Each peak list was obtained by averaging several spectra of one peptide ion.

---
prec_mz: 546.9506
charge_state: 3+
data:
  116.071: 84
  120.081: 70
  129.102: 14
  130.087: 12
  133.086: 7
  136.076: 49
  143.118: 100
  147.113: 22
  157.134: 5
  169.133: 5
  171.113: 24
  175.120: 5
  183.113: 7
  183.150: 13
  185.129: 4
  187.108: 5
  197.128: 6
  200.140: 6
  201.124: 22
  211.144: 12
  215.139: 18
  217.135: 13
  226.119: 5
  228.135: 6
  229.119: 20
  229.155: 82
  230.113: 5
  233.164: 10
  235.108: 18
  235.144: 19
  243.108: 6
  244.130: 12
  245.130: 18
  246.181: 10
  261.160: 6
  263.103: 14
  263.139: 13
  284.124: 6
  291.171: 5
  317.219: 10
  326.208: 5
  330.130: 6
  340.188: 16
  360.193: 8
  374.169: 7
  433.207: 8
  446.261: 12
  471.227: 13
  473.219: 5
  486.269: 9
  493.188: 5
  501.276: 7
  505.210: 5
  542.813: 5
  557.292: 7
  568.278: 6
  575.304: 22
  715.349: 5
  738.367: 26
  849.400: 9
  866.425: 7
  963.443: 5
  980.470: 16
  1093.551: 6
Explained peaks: 120.081 immonium F | 129.102 y(1)-H2O+ | 130.087 y(1)-NH3+ | 136.076 immonium Y | 143.118 a(2)+ | 147.113 y(1)+ | 171.113 b(2)+ | 200.140 internal-LN-CO | 201.124 internal-ID-CO | 228.135 internal-LN | 229.119 internal-ID | 229.155 y(2)-NH3+ | 233.164 internal-FL-CO | 235.108 internal-DF-CO | 243.108 internal-NQ | 246.181 y(2)+ | 261.160 internal-FL | 263.103 internal-DF | 317.219 y(3)+ | 330.130 internal-EEA | 446.261 y(4)+ | 493.188 internal-YEEA | 557.292 y(5)-H2O+ | 575.304 y(5)+ | 738.367 y(6)+ | 849.400 y(7)-NH3+ | 866.425 y(7)+ | 963.443 y(8)-NH3+ | 980.470 y(8)+ | 1093.551 y(9)+
Match: GIIDFLNQYEEAVK [99%]
Modified residues: none | Molecular formula: C75H115N17O24 | Monoisotopic mass: 1637.8301 Da | Protein: Periplasmic beta-glucosidase (bglX, P33363) | Residues: 469-482 | Organism: Escherichia coli | Order not shown by the fragments: G1-I2, I3-F5

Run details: organism=Escherichia coli. Fragmentation mode: HCD.